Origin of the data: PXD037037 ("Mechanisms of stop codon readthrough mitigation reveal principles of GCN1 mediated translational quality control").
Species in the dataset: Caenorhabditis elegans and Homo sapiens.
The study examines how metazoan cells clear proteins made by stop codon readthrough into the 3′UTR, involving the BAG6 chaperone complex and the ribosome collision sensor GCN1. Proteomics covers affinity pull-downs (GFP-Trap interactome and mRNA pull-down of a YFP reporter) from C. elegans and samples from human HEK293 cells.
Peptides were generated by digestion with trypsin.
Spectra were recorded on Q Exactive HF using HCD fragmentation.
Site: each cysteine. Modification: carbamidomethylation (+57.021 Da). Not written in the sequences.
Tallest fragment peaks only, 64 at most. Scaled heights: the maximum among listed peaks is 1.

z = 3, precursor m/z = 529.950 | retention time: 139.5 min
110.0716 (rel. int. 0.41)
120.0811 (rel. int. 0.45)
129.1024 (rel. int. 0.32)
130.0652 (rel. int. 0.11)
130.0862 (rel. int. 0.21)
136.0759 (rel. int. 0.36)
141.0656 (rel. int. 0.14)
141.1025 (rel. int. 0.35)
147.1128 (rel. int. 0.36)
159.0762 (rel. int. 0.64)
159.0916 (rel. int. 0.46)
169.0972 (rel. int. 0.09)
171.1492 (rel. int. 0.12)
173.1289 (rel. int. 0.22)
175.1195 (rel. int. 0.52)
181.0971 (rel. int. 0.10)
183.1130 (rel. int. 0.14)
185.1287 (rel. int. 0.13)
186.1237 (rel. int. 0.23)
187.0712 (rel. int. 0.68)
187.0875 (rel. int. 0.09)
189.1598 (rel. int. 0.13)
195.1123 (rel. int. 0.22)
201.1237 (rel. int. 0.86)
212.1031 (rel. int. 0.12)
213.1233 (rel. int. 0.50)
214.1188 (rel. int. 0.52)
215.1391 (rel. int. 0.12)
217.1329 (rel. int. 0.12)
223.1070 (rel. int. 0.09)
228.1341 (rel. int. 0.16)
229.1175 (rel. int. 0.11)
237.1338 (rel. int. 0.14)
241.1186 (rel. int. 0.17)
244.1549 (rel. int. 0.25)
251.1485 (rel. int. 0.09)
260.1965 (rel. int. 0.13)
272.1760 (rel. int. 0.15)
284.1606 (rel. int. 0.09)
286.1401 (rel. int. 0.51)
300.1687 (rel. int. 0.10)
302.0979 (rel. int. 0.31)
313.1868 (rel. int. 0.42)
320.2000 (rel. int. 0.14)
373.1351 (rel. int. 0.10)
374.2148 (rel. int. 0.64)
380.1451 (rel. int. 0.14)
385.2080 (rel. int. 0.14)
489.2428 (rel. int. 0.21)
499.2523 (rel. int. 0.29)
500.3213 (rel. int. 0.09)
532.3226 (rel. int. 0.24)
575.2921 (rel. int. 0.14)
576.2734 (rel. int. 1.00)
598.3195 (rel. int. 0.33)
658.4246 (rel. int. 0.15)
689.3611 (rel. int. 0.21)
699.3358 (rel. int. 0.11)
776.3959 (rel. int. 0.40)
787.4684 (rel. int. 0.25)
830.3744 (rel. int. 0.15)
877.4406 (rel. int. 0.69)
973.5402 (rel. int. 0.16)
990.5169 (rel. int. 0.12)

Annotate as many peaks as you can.
576.2734: y(5) | 877.4406: y(8) | 187.0712: b(2) | 374.2148: y(3) | 159.0762: a(2) | 175.1195: y(1) | 286.1401: b(3) | 313.1868: int VVN | 776.3959: y(7) | 598.3195: b(6) | 499.2523: b(5) | 489.2428: y(4) | 689.3611: y(6) | 385.2080: b(4) | 990.5169: y(9)

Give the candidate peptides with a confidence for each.
DAVVNVITSISN(deam)AQR
How sure: 0.98
Could also be: none